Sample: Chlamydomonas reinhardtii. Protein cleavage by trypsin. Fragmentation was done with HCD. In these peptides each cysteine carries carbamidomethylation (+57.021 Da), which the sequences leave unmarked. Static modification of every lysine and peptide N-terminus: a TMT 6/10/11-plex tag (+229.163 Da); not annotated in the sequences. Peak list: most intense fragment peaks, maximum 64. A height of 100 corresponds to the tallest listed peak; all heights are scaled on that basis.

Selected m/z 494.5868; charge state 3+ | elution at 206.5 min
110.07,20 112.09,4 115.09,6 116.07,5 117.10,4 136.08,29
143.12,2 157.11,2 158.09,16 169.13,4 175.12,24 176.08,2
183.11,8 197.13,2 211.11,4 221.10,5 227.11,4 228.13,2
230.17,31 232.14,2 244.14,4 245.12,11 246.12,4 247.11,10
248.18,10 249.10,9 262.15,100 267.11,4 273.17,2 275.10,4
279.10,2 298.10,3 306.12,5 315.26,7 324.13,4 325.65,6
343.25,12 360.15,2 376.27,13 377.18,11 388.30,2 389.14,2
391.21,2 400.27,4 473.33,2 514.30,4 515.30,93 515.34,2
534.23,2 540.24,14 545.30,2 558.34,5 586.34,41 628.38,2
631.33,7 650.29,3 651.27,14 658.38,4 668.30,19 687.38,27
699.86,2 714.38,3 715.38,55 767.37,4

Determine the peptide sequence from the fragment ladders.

Precursor at m/z 494.5868 and 3+, hence neutral mass 1480.739 Da.

y ions read from the C-terminal end; the starting point is water plus a proton (19.018):
y1 175.12: +156.10 = R
y2 262.15: +87.03 = S
y3 377.18: +115.03 = D
y4 540.24: +163.06 = Y
y5 668.30: +128.06 = Q
y6 767.37: +99.07 = V
Step from the last y ion to MH+: 714.38 = an unread stretch

The b ladder begins at 1.007 (a proton) and is read from the N-terminus:
b1 343.25: +342.24 = L/I with the terminal +229.16
b2 400.27: +57.02 = G
b3 515.30: +115.03 = D
b4 586.34: +71.04 = A
b5 715.38: +129.04 = E

So the match is IGDAEVQYDSR, and its mass works out to 1480.736 Da. Caveat: nothing in these steps tells L from I.

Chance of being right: 99%
Matched peaks:
Imm-R-NH3: 112.09
Imm-Y: 136.08
y_1-H2O: 157.11
y_1-NH3: 158.09
y_1: 175.12
int VQ: 228.13
whole tag: 230.17
y_2-H2O: 244.14
y_2-NH3: 245.12
y_2: 262.15
int YD: 279.10
a_1: 315.26
y_5-H2O^2+: 325.65
b_1: 343.25
y_3-NH3: 360.15
y_3: 377.18
b_2: 400.27
b_3: 515.30
y_4: 540.24
a_4: 558.34
b_4: 586.34
y_5-H2O: 650.29
y_5-NH3: 651.27
y_5: 668.30
a_5: 687.38
b_5: 715.38
y_6: 767.37